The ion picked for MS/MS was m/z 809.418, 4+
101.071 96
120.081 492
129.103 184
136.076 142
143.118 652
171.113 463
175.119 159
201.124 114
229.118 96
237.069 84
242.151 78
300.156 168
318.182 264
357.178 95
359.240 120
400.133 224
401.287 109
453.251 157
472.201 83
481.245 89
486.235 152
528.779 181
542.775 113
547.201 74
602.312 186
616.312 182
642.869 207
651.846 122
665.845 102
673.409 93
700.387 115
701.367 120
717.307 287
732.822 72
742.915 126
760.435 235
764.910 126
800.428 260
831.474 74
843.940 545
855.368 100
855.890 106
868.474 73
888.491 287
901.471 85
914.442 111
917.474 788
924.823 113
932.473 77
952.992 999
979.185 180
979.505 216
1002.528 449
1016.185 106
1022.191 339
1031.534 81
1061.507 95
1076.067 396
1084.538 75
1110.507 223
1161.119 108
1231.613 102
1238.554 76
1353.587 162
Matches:
- AVEYAKDHGLFVAFSAEDATRTPLEDIIR | 50%
- AVEYAKDHGLFVAFSAEDATRTPIEDIIR | 50%
Ion assignments (first sequence): y1 175.119, y3 401.287, y11++ 642.869, y12++ 700.387, y13++ 764.910, y14++ 800.428, y15++ 843.940, y16++ 917.474, y17++ 952.992, y18++ 1002.528, y19++ 1076.067, y21++ 1161.119, y25+++ 924.823, y26+++ 979.185, y27+++ 1022.191, b2 171.113, b3 300.156, b8 914.442, b9++ 486.235, b10 1084.538, b10++ 542.775, b11 1231.613, b11++ 616.312, b12++ 665.845, b13++ 701.367, a2 143.118, VE-CO internal 201.124, VE internal 229.118, GLF internal 318.182, imm F 120.081, imm Y 136.076

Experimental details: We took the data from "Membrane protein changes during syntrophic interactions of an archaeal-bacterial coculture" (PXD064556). Species in the dataset: Nitratidesulfovibrio vulgaris str. Hildenborough and Methanococcus maripaludis S2. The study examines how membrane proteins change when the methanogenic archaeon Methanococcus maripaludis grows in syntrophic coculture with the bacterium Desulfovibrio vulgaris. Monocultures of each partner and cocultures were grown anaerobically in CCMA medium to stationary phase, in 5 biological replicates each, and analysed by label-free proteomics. Sample conditions: treatment: monoculture; material: whole cells; medium: CCMA medium, anaerobic, 37 °C; time: stationary phase. The sample was digested using trypsin. The instrument was Orbitrap Exploris 480, and the fragmentation method was HCD.